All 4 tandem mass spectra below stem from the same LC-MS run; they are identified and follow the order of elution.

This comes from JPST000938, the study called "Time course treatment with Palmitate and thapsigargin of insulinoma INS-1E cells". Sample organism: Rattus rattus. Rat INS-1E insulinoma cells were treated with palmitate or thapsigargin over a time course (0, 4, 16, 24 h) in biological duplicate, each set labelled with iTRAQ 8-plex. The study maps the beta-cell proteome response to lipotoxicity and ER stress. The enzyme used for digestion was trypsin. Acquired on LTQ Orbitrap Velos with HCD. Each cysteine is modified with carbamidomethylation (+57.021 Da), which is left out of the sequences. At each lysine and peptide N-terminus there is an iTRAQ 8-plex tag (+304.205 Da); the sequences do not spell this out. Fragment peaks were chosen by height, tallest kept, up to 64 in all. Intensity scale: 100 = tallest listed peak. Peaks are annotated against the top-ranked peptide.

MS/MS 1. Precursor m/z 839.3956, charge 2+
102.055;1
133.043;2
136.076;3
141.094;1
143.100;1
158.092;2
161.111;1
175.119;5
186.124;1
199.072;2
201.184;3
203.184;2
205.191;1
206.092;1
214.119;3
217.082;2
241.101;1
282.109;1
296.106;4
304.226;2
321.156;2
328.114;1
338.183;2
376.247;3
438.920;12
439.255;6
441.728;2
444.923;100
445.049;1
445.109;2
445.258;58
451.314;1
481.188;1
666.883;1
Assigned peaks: 175.119 is y1, 338.183 is y2, 376.247 is b1, 158.092 is y1-NH3, 321.156 is y2-NH3, 481.188 is y3-NH3, 102.055 is imm. E, 133.043 is imm. C(cam), 136.076 is imm. Y
Candidate sequences:
1) AM(+15.99)ESEVNVCYR: probable
Mods: oxidation on M2

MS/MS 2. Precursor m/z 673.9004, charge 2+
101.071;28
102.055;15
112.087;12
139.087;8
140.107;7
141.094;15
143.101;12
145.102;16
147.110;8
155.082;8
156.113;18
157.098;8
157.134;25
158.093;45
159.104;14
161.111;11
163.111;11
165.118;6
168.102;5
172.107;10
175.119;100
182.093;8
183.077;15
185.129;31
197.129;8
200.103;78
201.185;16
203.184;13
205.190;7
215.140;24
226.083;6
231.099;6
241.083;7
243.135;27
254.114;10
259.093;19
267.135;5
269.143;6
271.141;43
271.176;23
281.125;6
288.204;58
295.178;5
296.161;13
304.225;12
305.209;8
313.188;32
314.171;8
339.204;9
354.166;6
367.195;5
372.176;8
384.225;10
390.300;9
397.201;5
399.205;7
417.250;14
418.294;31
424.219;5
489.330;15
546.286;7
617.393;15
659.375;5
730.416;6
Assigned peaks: 175.119 is y1, 288.204 is y2, 417.250 is y3, 546.286 is y4, 659.375 is y5, 730.416 is y6, 418.294 is b1, 489.330 is b2, 617.393 is b3, 158.093 is y1-NH3, 271.176 is y2-NH3, 390.300 is a1, 271.141 is int(AQA), 296.161 is int(ALE-H2O), 313.188 is int(QAL), 314.171 is int(ALE), 354.166 is int(LEE-H2O), 372.176 is int(LEE), 384.225 is int(AQAL), 101.071 is imm. Q, 102.055 is imm. E, 112.087 is imm. R-NH3, 305.209 is whole tag
Candidate sequences:
1) IAQALEELR: confident
Mods: only the fixed ones

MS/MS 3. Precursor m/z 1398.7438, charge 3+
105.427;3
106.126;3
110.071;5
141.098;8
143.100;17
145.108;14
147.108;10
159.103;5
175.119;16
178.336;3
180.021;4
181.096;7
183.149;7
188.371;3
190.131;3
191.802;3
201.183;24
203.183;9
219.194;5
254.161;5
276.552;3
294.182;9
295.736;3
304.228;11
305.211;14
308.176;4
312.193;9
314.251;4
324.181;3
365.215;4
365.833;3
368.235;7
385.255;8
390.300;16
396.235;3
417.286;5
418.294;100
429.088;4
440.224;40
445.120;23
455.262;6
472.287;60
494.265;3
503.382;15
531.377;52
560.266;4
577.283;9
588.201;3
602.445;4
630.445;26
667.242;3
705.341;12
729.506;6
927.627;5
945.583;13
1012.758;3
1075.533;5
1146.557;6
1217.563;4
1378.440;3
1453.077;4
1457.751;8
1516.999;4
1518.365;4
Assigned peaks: 175.119 is y1, 385.255 is y3, 472.287 is y4, 1075.533 is y9, 1146.557 is y10, 1457.751 is y13, 418.294 is b1, 531.377 is b2, 630.445 is b3, 729.506 is b4, 945.583 is b6, 368.235 is y3-NH3, 455.262 is y4-NH3, 390.300 is a1, 503.382 is a2, 602.445 is a3, 254.161 is int(PR), 294.182 is int(PLT-H2O), 312.193 is int(PLT), 440.224 is int(DPRA), 577.283 is int(PRADH), 705.341 is int(PRADHQ), 110.071 is imm. H, 305.211 is whole tag
Candidate sequences:
1) LLVVTDPRADHQPLTEASYVNLPTIALCNTDSPLR: probable
Mods: only the fixed ones

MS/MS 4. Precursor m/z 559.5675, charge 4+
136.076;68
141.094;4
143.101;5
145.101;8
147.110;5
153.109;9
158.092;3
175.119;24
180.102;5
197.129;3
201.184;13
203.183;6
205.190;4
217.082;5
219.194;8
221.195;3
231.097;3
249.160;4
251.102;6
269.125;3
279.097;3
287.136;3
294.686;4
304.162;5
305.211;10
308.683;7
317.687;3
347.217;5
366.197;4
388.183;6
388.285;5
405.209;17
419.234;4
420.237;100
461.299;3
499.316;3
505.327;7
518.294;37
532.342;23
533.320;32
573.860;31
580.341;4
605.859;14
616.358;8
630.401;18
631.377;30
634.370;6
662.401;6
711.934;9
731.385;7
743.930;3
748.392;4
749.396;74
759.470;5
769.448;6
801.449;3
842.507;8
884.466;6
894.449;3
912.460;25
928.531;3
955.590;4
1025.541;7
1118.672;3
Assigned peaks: 175.119 is y1, 304.162 is y2, 405.209 is y3, 518.294 is y4, 631.377 is y5, 532.342 is y6 2+, 605.859 is y7 2+, 662.401 is y8 2+, 743.930 is y9 2+, 801.449 is y10 2+, 420.237 is b1, 533.320 is b2, 634.370 is b3, 749.396 is b4, 912.460 is b5, 1025.541 is b6, 158.092 is y1-NH3, 287.136 is y2-NH3, 388.183 is y3-NH3, 573.860 is y7-CH4SO 2+, 630.401 is y8-CH4SO 2+, 711.934 is y9-CH4SO 2+, 769.448 is y10-CH4SO 2+, 616.358 is b3-H2O, 731.385 is b4-H2O, 894.449 is b5-H2O, 505.327 is a2, 884.466 is a5, 217.082 is int(TD), 231.097 is int(TE), 251.102 is int(DY-CO), 279.097 is int(DY), 580.341 is int(M(+15.99)K), 136.076 is imm. Y, 305.211 is whole tag
Candidate sequences:
1) DLTDYLM(+15.99)KILTER: confident
Mods: oxidation on M7